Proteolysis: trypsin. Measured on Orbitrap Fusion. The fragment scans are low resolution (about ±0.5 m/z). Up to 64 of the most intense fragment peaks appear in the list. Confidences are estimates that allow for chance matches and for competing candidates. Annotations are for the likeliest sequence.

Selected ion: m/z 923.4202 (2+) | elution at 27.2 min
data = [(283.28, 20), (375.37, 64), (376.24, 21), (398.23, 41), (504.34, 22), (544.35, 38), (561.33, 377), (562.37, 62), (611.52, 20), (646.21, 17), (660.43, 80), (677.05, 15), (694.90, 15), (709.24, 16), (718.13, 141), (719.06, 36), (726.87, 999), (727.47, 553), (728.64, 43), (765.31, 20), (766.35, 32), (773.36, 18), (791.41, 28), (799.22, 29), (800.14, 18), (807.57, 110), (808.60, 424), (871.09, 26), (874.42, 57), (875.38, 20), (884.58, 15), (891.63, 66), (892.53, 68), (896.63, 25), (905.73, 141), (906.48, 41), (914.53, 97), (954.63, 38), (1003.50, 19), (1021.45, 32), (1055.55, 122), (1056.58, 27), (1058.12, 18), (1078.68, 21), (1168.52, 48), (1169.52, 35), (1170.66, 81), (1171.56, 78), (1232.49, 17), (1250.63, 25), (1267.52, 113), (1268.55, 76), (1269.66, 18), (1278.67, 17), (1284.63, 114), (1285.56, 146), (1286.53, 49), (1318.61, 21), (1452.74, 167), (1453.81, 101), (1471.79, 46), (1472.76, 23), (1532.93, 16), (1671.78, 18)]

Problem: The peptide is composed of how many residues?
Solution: Residue count: 16.

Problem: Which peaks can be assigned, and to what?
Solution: {"726.87": "y13^2", "808.60": "y14^2", "561.33": "y5", "1452.74": "y13", "1285.56": "b11", "718.13": "y13-H2O^2", "1055.55": "y9", "1284.63": "y11", "1267.52": "b11-H2O or y11-NH3", "807.57": "y7", "1453.81": "y13 13C", "914.53": "prec-H2O^2", "1170.66": "y10", "660.43": "y6", "892.53": "b8", "375.37": "y3", "874.42": "b8-H2O", "1286.53": "b11 13C", "1168.52": "b10-H2O", "1471.79": "b13", "954.63": "y8", "1021.45": "b9-H2O", "791.41": "b7", "1056.58": "y9 13C", "1472.76": "b13 13C", "504.34": "y4", "773.36": "b7-H2O", "1671.78": "b15"}

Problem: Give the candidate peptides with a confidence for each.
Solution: ETYPANDTM[Oxidation]FVGETVR (prob. 0.99)

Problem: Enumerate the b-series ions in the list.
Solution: b7, b8, b11, b13 and b15.